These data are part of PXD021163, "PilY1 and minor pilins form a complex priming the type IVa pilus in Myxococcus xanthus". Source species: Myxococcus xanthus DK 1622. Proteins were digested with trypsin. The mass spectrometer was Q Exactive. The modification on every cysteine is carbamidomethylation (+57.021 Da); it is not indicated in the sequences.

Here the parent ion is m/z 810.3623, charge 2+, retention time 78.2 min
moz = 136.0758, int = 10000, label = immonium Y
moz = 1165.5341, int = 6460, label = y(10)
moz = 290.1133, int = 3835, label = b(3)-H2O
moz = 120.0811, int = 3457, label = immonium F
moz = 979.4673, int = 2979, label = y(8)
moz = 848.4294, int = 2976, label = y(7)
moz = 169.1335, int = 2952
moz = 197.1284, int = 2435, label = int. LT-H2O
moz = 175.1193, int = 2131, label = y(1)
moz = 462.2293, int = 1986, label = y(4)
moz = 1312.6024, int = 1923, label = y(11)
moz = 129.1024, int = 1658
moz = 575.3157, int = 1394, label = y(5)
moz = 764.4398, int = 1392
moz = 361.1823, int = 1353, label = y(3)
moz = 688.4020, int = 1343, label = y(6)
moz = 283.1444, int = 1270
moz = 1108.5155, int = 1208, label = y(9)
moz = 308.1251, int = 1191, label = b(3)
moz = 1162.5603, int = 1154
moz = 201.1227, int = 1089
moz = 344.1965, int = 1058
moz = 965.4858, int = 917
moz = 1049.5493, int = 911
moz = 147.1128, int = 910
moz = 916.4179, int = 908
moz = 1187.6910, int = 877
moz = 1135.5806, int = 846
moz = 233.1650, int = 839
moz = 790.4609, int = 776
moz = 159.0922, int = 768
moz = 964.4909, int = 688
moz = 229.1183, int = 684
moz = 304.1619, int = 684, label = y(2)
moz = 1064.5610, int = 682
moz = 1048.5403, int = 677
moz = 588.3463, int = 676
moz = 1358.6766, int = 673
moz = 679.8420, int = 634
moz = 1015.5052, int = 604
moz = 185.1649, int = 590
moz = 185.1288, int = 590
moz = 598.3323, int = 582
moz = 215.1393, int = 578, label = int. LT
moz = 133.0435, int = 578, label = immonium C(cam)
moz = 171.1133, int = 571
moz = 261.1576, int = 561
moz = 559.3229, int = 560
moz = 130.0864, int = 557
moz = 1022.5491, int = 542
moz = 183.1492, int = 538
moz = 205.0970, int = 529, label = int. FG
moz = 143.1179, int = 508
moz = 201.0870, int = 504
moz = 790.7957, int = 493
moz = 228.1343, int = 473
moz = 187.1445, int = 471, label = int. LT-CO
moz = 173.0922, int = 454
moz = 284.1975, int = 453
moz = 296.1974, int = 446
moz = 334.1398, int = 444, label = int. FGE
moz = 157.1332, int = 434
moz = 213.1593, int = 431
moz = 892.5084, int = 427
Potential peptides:
#1 GSYFGEMCLLTGER - very strong
Formula: C69H106N18O23S2 | Explained intensity: 59% | Bonds covered: 11 of 13 | Protein match: Mechanosensitive ion channel/cyclic nucleotide-binding domain protein (MXAN_2799, Q1D8K7) | Protein positions: 430-443 | Taxon: Myxococcus xanthus | Stretches of unproven order: G1-Y3